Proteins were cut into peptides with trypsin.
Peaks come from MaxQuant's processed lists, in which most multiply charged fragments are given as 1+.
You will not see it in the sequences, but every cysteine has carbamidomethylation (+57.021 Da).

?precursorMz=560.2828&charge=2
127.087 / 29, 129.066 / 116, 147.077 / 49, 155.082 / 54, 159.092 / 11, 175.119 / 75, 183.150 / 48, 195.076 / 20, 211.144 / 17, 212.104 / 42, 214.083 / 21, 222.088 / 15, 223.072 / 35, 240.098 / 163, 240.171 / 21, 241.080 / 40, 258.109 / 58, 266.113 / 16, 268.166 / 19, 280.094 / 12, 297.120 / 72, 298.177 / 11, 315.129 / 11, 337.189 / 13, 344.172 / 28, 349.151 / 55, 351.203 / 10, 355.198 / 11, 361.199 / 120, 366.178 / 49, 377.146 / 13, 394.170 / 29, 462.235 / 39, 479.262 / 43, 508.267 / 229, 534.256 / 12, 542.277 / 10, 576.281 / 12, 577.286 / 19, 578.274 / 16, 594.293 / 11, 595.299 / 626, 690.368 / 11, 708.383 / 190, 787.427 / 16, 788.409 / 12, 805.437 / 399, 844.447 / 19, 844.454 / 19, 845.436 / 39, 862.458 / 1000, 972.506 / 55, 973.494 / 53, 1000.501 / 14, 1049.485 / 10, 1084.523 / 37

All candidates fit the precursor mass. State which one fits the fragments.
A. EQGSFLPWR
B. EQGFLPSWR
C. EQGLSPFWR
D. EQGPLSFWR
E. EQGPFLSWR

D
Counting the matched b and y ions gives 6 for A, 6 for B, 7 for C, 9 for D and 7 for E.

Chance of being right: 0.99
Explained peaks:
y1: 175.119
y2: 361.199
y3: 508.267
y4: 595.299
y5: 708.383
y6: 805.437
y7: 862.458
b2: 258.109
b3: 315.129
y2-17: 344.172
y4-18: 577.286
y4-17: 578.274
y5-18: 690.368
y6-18: 787.427
y6-17: 788.409
y7-18: 844.447
y7-17: 845.436
y8-18: 972.506
y8-17: 973.494
b2-18: 240.098
b2-17: 241.080
b3-18: 297.120
b4-18: 394.170
b6-18: 594.293
internal-GP-28: 127.087
internal-GP: 155.082
internal-PL-28: 183.150
internal-PL: 211.144
internal-GPL: 268.166
internal-PLS: 298.177
internal-GPLS: 355.198
imm. W: 159.092